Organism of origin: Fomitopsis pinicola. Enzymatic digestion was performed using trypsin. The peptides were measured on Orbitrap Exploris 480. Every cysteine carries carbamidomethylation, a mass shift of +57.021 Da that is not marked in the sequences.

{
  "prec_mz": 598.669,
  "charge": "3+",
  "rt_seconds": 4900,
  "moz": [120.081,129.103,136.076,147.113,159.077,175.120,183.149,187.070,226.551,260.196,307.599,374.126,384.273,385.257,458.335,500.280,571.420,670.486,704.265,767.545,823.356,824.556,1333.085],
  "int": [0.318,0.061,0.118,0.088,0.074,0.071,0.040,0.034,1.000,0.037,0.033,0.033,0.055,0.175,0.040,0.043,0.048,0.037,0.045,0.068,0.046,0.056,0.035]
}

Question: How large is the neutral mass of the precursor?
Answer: It comes to 1792.985 Da, via (m/z − 1.00728) × 3.

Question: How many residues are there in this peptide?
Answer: It has 15 residues.

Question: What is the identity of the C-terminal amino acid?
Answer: That is lysine (K).

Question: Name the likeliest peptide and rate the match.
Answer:
1) CYKEEIFGPVLVVLK (prob. 0.99)

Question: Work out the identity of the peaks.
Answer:
147.113 → y1
260.196 → y2
458.335 → y4
571.420 → y5
670.486 → y6
767.545 → y7
384.273 → y7²⁺
824.556 → y8
823.356 → b6
129.103 → y1-H2O
120.081 → imm F
136.076 → imm Y